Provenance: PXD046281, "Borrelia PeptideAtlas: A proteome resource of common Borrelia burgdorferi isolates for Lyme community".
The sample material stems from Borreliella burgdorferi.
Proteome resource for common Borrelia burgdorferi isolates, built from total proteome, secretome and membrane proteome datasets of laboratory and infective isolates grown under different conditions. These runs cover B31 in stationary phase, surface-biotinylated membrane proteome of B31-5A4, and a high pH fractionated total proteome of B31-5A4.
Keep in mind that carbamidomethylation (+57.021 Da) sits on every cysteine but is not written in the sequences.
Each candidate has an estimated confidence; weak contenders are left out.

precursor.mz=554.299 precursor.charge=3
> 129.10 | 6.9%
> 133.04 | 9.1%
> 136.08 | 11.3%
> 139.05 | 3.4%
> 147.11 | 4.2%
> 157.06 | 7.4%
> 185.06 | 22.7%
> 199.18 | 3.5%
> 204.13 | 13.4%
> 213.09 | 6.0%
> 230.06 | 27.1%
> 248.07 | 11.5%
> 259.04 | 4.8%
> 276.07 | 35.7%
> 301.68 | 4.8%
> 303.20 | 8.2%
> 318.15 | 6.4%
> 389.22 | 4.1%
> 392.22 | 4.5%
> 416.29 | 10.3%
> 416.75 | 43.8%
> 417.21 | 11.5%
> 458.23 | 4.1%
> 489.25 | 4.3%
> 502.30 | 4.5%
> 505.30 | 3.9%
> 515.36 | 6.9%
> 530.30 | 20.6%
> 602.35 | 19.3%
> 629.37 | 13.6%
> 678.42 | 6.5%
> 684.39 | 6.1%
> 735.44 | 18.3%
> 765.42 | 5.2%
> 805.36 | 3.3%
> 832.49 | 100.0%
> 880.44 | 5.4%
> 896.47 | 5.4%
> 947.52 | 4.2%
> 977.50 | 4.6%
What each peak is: y1 +K (147.11) | y4 +ASS (392.22) | y5 +L (505.30) | y6 +P (602.35) | y6++ (301.68) | y7 +Y (765.42) | y8 +N[Deamidated] (880.44) | y9 +P (977.50) | y9++ (489.25) | b6 (684.39) | b8 +PN[Deamidated] (896.47) | y1-H2O (129.10) | a2 (199.18) | Imm-Y (136.08)
Best match: IIKDDVPN[Deamidated]YPLASSK
Certainty: 99%
Modified residues: deamidation on N8
Chemical formula: C75H121N17O25
Explained intensity: 18%
Backbone bonds with an ion: 7 of 14
Measured neutral mass: 1659.875 Da
Order not shown by the fragments: I1-V6, A12-S14